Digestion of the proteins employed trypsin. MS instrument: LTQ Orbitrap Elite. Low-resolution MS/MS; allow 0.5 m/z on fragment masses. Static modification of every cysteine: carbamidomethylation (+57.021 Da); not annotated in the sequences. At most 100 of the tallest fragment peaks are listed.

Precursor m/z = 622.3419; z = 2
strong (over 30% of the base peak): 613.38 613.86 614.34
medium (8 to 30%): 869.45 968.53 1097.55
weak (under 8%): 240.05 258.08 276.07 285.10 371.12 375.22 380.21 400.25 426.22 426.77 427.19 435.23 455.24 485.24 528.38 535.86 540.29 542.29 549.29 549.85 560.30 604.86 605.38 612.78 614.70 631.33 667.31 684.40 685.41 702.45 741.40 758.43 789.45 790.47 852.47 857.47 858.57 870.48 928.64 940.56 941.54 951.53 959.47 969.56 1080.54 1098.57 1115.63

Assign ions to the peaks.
[(276.07, "y2 +EK"), (375.22, "y3 +V"), (560.30, "y5 +GQ"), (789.45, "y8 +SAA"), (455.24, "b4"), (741.40, "b8"), (869.45, "b9 +Q"), (968.53, "b10 +V"), (1097.55, "b11 +E"), (258.08, "y2-H2O"), (485.24, "y4-H2O"), (1080.54, "b11-NH3"), (940.56, "a10"), (790.47, "y8+i"), (969.56, "b10+i")]

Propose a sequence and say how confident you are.
QRAVSAAGQVEK, 0.99

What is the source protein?
Large ribosomal subunit protein bL31 (rpmE, A0A1E7YKE8), residues 48 to 59.